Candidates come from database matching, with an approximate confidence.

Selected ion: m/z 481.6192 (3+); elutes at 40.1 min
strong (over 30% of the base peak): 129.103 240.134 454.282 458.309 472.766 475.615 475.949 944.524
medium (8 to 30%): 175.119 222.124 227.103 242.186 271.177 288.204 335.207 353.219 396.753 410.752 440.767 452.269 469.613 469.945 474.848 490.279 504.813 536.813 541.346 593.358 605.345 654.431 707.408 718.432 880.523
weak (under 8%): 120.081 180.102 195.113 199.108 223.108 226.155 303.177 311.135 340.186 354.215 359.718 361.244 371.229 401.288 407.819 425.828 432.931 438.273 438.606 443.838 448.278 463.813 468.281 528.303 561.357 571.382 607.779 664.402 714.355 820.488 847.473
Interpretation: EKLKPELM[+15.9949]GLIR
Confidence: high, 99%
Lower-ranked matches: nothing close
Chemical formula: C64H115N17O18S
Monoisotopic mass: 1441.8327 Da
Error: +2.1 ppm
Matched intensity: 66%
Protein match: Engulfment and cell motility protein 3 (ELMO3, Q96BJ8)
Protein positions: 525-536
Protein's organism: Homo sapiens
Observed mass: 1441.836 Da
Order not fixed by the main ion series: none
Ions assigned:
y1: 175.119
int PE-CO: 199.108
int KP: 226.155
int PE: 227.103
b2-H2O: 240.134
int KL: 242.186
y2-NH3: 271.177
y2: 288.204
y5++: 303.177
int PEL: 340.186
b3-H2O: 353.219
y6++: 359.718
b3: 371.229
y3: 401.288
b7-H2O++: 410.752
y11+++: 438.606
y8-CH4SO++: 440.767
y4: 458.309
int LKPE: 468.281
y8++: 472.766
prec-H2O+++: 475.615
prec-H2O+++ 13C: 475.949
y9-CH4SO++: 504.813
y9-NH3++: 528.303
y9++: 536.813
y5-CH4SO: 541.346
y10-CH4SO++: 561.357
y10++: 593.358
y5: 605.345
y6-CH4SO: 654.431
b6-H2O: 707.408
y6: 718.432
b7-H2O: 820.488
y7: 847.473
y8-CH4SO: 880.523
y8: 944.524

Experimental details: Species sampled: Homo sapiens. Proteolytic enzyme: trypsin. Fragmentation was carried out by HCD.